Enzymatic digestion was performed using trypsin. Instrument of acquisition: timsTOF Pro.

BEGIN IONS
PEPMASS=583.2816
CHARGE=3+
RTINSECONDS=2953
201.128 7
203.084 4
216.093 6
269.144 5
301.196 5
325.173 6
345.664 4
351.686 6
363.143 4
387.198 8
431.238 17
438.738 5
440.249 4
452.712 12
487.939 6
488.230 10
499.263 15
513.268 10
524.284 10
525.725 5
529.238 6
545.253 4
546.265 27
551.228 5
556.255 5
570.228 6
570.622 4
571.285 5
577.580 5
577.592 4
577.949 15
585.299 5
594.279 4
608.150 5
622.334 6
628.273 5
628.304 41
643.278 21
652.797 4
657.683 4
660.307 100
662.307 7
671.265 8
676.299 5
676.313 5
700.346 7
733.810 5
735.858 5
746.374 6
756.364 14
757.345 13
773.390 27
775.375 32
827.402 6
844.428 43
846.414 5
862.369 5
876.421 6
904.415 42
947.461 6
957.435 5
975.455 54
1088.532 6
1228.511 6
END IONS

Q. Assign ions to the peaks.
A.
431.24	y3 +QQR
546.27	y4 +D
660.31	y5 +N
773.39	y6 +L
387.20	y6(2+)
844.43	y7 +A
499.26	b4
628.30	b5 +E
775.38	b6 +F
904.42	b7 +E
452.71	b7(2+)
975.46	b8 +A
488.23	b8(2+)
1088.53	b9 +L
529.24	y4-NH3
643.28	y5-NH3
756.36	y6-NH3
827.40	y7-NH3
957.44	b8-H2O
876.42	a7
947.46	a8

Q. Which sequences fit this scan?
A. DIRNEFEALNDQQR (99%)